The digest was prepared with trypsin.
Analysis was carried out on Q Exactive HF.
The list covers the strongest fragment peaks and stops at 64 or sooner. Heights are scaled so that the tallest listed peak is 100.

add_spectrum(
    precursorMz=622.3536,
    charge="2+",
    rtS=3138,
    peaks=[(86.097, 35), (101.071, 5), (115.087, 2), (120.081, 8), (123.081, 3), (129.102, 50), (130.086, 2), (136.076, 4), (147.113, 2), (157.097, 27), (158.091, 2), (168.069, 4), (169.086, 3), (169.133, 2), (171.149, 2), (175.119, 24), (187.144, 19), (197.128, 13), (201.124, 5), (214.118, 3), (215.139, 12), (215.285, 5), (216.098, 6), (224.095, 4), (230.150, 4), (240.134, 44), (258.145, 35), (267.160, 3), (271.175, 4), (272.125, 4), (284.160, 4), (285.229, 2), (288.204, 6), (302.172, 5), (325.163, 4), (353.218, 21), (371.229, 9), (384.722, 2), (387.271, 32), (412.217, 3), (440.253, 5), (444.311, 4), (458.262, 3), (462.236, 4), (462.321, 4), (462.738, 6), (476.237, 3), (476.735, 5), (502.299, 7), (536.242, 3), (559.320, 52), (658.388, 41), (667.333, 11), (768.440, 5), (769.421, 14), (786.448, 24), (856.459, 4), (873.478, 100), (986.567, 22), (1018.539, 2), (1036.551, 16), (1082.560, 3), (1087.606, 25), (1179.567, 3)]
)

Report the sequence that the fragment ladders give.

Neutral mass 1242.693 Da (precursor m/z 622.3536, 2+).

Reading the y ions from the C-terminus, with water plus a proton (19.018) as the start:
y1 175.119: +156.101 = R
y2 288.204: +113.085 = L/I
y3 387.271: +99.067 = V
y4 502.299: +115.028 = D
y5 559.320: +57.021 = G
y6 658.388: +99.068 = V
y7 786.448: +128.060 = Q
y8 873.478: +87.030 = S
y9 986.567: +113.089 = L/I
y10 1087.606: +101.039 = T
The gap from the last y ion to the whole peptide (MH+) is 156.09, which corresponds to a gap that fits R, or G + V (order open)

From a start of one proton (1.007), the b ions read from the N-terminal end:
b? 157.097: +156.090 = a gap that fits R, or G + V (order open)
b? 258.145: +101.048 = T
b? 371.229: +113.084 = L/I
b? 458.262: +87.033 = S

That gives [156.090]TLSQVGDVLR; these steps do not settle the rest. Read L as L or I.

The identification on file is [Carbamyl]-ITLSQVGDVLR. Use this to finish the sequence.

[Carbamyl]-I weighs 156.090, for the gap of 156.090.
Total: 1242.693 Da calculated, 1242.693 Da from the precursor.

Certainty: strong, 90%
Ion assignments: y8 = 873.478; y5 = 559.320; a1 = 129.102; b2-H2O = 240.134; y6 = 658.388; b2 = 258.145; Imm-L/I = 86.097; y3 = 387.271; b1 = 157.097; y10 = 1087.606; y7 = 786.448; y1 = 175.119; y9 = 986.567; b3-H2O = 353.218; TL-CO internal = 187.144; y7-NH3 = 769.421; TL-H2O internal = 197.128; TL internal = 215.139; b3 = 371.229; y4 = 502.299; SQ internal = 216.098; y2 = 288.204; y7-H2O = 768.440; Imm-Q = 101.071; b4-H2O = 440.253; TLS internal = 302.172; LS internal = 201.124; TLS-H2O internal = 284.160; y8-NH3 = 856.459; y2-NH3 = 271.175; VGD internal = 272.125; a2 = 230.150; b4 = 458.262; y7-H2O++ = 384.722; y1-NH3 = 158.091